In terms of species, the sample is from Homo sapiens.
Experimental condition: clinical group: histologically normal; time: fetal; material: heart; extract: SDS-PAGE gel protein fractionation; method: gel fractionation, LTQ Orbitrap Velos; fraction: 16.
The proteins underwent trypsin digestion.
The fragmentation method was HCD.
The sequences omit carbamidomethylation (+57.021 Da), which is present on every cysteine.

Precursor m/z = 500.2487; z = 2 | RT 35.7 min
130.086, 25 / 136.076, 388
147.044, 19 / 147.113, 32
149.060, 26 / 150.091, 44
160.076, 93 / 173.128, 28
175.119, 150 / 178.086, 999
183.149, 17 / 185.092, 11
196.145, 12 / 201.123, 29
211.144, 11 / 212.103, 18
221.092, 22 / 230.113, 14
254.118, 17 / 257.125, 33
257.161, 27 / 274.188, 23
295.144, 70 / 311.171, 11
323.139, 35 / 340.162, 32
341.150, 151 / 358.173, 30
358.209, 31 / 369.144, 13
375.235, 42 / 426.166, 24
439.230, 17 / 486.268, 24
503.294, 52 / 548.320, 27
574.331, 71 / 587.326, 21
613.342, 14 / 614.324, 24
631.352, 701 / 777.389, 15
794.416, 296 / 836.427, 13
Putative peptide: [Acetyl]-YYGAQTVR
Match confidence: 99%
Mods: acetylation on the N-terminus
Chemical formula: C45H66N12O14
Matched intensity: 86%
Backbone bonds with an ion: 7 of 7
From protein: Fumarate hydratase, mitochondrial (FH, P07954)
Position in protein: 67-74
Organism: Homo sapiens
Precursor neutral mass: 998.483 Da
Annotation: 178.086 is a1 | 631.352 is y6 | 136.076 is Y immonium | 794.416 is y7 | 341.150 is a2 | 175.119 is y1 | 574.331 is y5 | 503.294 is y4 | 375.235 is y3 | 257.125 is int GAQ | 358.209 is y3-NH3 | 358.173 is int GAQT | 201.123 is int TV | 173.128 is int TV-CO | 257.161 is y2-NH3 | 486.268 is y4-NH3 | 426.166 is b3 | 614.324 is y6-NH3 | 274.188 is y2 | 221.092 is int YG | 212.103 is int QT-H2O | 777.389 is y7-NH3 | 230.113 is int QT | 613.342 is y6-H2O | 369.144 is b2